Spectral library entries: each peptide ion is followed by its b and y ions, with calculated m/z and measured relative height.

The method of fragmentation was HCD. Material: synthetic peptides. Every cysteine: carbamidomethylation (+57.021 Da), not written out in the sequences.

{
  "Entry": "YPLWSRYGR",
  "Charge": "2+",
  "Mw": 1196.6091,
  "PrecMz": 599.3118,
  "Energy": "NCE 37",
  "peaks": [[175.12, 0.190, "y1"], [232.14, 0.040, "y2"], [261.12, 0.280, "b2"], [319.67, 0.020, "y5(2+)"], [374.21, 0.090, "b3"], [395.20, 0.110, "y3"], [412.71, 0.080, "y6(2+)"], [469.25, 0.080, "y7(2+)"], [517.78, 1.000, "y8(2+)"], [551.30, 0.020, "y4"], [560.29, 0.030, "b4"], [638.34, 0.080, "y5"], [803.42, 0.030, "b6"], [824.42, 0.120, "y6"], [937.50, 0.100, "y7"], [966.48, 0.010, "b7"], [1023.50, 0.040, "b8"], [1034.55, 0.040, "y8"]]
}

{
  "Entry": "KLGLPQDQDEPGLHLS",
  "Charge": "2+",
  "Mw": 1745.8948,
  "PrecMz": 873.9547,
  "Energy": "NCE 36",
  "peaks": [[110.07, 1.000, "imm H"], [219.13, 0.030, "y2"], [242.19, 0.060, "b2"], [299.21, 0.060, "b3"], [356.19, 0.400, "y3"], [412.29, 0.280, "b4"], [469.28, 0.030, "y4"], [509.34, 0.020, "b5"], [526.30, 0.030, "y5"], [623.35, 0.420, "y6"], [637.40, 0.030, "b6"], [639.82, 0.020, "b12(2+)"], [668.31, 0.090, "y12(2+)"], [764.89, 0.110, "b14(2+)"], [821.43, 0.030, "b15(2+)"], [880.49, 0.020, "b8"], [995.52, 0.100, "b9"], [1110.51, 0.040, "y10"], [1124.56, 0.110, "b10"], [1278.63, 0.060, "b12"], [1335.62, 0.160, "y12"], [1391.72, 0.100, "b13"], [1505.72, 0.020, "y14"]]
}

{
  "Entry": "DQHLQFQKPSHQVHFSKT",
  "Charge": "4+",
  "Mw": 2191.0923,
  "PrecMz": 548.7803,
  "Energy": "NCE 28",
  "peaks": [[120.07, 0.400, "y1"], [240.13, 0.133, "y6(3+)"], [244.09, 0.267, "b2"], [310.16, 0.133, "y5(2+)"], [381.15, 0.267, "b3"], [389.87, 0.133, "y10(3+)"], [482.26, 0.133, "y4"], [492.24, 0.333, "b12(3+)"], [494.24, 0.133, "b4"], [524.28, 0.067, "y13(3+)"], [525.27, 0.200, "b13(3+)"], [535.77, 0.133, "y9(2+)"], [566.96, 0.067, "y14(3+)"], [570.95, 0.133, "b14(3+)"], [584.30, 1.000, "y10(2+)"], [604.66, 0.267, "y15(3+)"], [619.32, 0.200, "y5"], [622.29, 0.200, "b5"], [648.35, 0.200, "y11(2+)"], [648.99, 0.133, "b16(3+)"], [650.34, 0.733, "y16(3+)"], [673.83, 0.133, "b11(2+)"], [691.69, 0.333, "b17(3+)"], [769.36, 0.133, "b6"], [787.40, 0.067, "b13(2+)"], [897.42, 0.133, "b7"]]
}

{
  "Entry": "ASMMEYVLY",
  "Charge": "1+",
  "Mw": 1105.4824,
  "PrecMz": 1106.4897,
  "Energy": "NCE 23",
  "peaks": [[290.12, 0.020, "b3"], [295.17, 0.040, "y2"], [421.16, 0.030, "b4"], [550.20, 0.150, "b5"], [557.30, 0.060, "y4"], [686.34, 0.020, "y5"], [713.26, 0.520, "b6"], [812.33, 1.000, "b7"], [817.38, 0.020, "y6"], [925.42, 0.580, "b8"]]
}

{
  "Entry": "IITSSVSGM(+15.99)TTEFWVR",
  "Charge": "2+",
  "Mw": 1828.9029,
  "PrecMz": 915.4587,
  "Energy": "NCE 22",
  "peaks": [[175.12, 0.130, "y1"], [227.18, 0.130, "b2"], [274.19, 0.140, "y2"], [328.22, 0.100, "b3"], [415.26, 0.020, "b4"], [460.27, 0.220, "y3"], [502.29, 0.050, "b5"], [601.36, 0.130, "b6"], [607.34, 0.210, "y4"], [615.28, 0.010, "y10(2+)"], [664.82, 0.020, "y11(2+)"], [688.39, 0.090, "b7"], [708.33, 0.070, "y12(2+)"], [736.38, 0.090, "y5"], [745.41, 0.020, "b8"], [751.85, 0.080, "y13(2+)"], [802.37, 0.590, "y14(2+)"], [837.43, 0.100, "y6"], [858.92, 0.050, "y15(2+)"], [892.44, 0.060, "b9"], [938.47, 0.150, "y7"], [993.49, 0.040, "b10"], [1085.51, 0.110, "y8"], [1142.53, 0.420, "y9"], [1223.58, 0.090, "b12"], [1229.56, 1.000, "y10"], [1328.63, 0.240, "y11"], [1370.65, 0.070, "b13"], [1415.66, 0.150, "y12"], [1502.69, 0.100, "y13"], [1556.73, 0.040, "b14"], [1603.74, 0.180, "y14"], [1655.80, 0.040, "b15"]]
}

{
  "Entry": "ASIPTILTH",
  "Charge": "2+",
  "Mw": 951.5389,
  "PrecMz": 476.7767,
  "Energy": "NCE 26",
  "peaks": [[156.08, 0.050, "y1"], [159.08, 0.040, "b2"], [257.12, 0.060, "y2"], [272.16, 0.020, "b3"], [341.20, 1.000, "y6(2+)"], [370.21, 0.050, "y3"], [397.74, 0.130, "y7(2+)"], [483.29, 0.050, "y4"], [584.34, 0.060, "y5"], [681.39, 0.900, "y6"], [794.48, 0.020, "y7"]]
}

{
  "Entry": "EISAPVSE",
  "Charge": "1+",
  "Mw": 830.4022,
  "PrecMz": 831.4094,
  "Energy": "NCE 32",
  "peaks": [[148.06, 0.010, "y1"], [235.09, 0.230, "y2"], [243.13, 0.080, "b2"], [330.17, 0.070, "b3"], [334.16, 0.070, "y3"], [401.20, 0.040, "b4"], [431.21, 1.000, "y4"], [502.25, 0.110, "y5"]]
}

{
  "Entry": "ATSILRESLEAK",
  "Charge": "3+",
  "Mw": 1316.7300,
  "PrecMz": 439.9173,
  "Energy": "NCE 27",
  "peaks": [[147.11, 0.090, "y1"], [173.09, 0.110, "b2"], [218.15, 0.170, "y2"], [347.19, 0.020, "y3"], [416.73, 0.020, "y7(2+)"], [460.28, 0.010, "y4"], [473.27, 0.140, "y8(2+)"], [529.81, 0.140, "y9(2+)"], [573.33, 1.000, "y10(2+)"], [623.85, 0.270, "y11(2+)"], [676.35, 0.010, "y6"], [945.54, 0.010, "y8"], [971.55, 0.010, "b9"]]
}

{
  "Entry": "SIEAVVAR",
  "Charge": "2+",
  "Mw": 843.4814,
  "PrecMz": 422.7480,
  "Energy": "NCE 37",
  "peaks": [[175.12, 0.340, "y1"], [201.12, 0.230, "b2"], [246.16, 0.160, "y2"], [330.17, 0.050, "b3"], [345.22, 0.230, "y3"], [444.29, 0.210, "y4"], [515.33, 0.480, "y5"], [644.37, 1.000, "y6"]]
}

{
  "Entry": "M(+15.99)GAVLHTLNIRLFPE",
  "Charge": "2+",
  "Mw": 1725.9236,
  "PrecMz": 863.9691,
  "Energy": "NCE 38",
  "peaks": [[148.06, 0.020, "y1"], [205.06, 0.840, "b2"], [245.11, 0.570, "y2"], [276.10, 1.000, "b3"], [375.17, 0.290, "b4"], [392.18, 0.070, "y3"], [477.25, 0.010, "b9(2+)"], [488.25, 0.050, "b5"], [611.84, 0.140, "b11(2+)"], [620.35, 0.120, "y10(2+)"], [625.31, 0.060, "b6"], [661.37, 0.130, "y5"], [668.38, 0.040, "b12(2+)"], [676.89, 0.020, "y11(2+)"], [726.36, 0.020, "b7"], [741.92, 0.020, "b13(2+)"], [774.45, 0.100, "y6"], [790.45, 0.020, "y14(2+)"], [888.49, 0.200, "y7"], [1001.58, 0.340, "y8"], [1066.57, 0.010, "b10"], [1102.63, 0.730, "y9"], [1222.67, 0.060, "b11"], [1239.68, 0.680, "y10"], [1335.76, 0.030, "b12"], [1352.77, 0.350, "y11"], [1451.84, 0.070, "y12"], [1579.90, 0.020, "y14"]]
}